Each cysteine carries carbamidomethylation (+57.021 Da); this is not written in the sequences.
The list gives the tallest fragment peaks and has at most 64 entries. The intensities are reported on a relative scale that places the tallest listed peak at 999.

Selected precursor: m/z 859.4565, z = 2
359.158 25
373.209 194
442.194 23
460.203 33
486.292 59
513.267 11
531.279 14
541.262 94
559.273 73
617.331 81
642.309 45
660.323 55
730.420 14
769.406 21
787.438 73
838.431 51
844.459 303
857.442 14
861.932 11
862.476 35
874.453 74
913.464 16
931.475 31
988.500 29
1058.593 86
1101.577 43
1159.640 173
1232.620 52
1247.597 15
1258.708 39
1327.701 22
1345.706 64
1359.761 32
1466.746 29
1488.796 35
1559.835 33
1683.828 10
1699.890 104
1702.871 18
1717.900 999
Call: SAAETVTK(hib)GGIMLPEK (90%)
Mods: hydroxyisobutyrylation on K8 | Elemental formula: C74H128N18O26S | Theoretical neutral mass: 1716.8968 Da | Bonds covered: 12 of 15 | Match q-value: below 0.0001 | Precursor neutral mass: 1716.898 Da | Residues the ladder does not order: S1-A2, P14-K16
Marked peaks: 1717.900 is prec | 844.459 is y8 | 373.209 is y3 | 1159.640 is y10 | 541.262 is b6-H2O | 1058.593 is y9 | 617.331 is y5 | 874.453 is b8 | 787.438 is y7 | 559.273 is b6 | 1345.706 is b13 | 486.292 is y4 | 660.323 is b7 | 1232.620 is b12 | 642.309 is b7-H2O | 1101.577 is b11 | 1258.708 is y11 | 1488.796 is y13 | 1559.835 is y14 | 460.203 is b5 | 1359.761 is y12 | 931.475 is b9 | 988.500 is b10 | 359.158 is b4 | 442.194 is b5-H2O | 1327.701 is b13-H2O | 913.464 is b9-H2O | 730.420 is y6 | 531.279 is a6

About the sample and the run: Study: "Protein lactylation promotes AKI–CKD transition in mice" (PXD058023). The sample analysed here came from Mus musculus. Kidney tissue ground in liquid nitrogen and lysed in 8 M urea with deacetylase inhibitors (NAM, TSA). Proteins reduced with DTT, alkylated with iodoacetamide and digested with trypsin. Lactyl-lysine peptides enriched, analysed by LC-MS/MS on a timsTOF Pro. Recorded for this sample: material: kidney. The digestion used trypsin. For these measurements the instrument was timsTOF Pro. Fragment peaks have been charge-reduced to 1+ wherever their charge could be determined.